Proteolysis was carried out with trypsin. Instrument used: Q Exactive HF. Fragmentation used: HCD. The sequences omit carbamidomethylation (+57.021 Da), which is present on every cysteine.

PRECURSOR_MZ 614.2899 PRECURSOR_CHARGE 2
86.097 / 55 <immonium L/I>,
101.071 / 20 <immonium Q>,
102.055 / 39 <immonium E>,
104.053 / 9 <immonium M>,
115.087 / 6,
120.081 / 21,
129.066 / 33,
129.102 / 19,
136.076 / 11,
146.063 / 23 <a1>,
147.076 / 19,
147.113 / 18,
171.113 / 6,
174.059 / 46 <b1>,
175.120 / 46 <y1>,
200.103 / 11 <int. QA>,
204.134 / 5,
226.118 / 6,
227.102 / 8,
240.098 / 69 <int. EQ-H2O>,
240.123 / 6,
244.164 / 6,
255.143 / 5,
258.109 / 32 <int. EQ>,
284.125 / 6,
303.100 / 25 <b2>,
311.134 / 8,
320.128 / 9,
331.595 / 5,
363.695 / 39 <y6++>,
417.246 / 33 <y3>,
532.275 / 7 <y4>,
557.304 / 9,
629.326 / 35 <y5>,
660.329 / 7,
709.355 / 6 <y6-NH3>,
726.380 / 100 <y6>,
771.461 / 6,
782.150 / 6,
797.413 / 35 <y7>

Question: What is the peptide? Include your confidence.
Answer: {"(+42.01)-MEQAPPDLER": "99%"}

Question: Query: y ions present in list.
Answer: y1, y3, y4, y5, y6 and y7.

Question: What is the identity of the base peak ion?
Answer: m/z 726.380 = y6; the last 6 residues (PPDLER), charge 1+.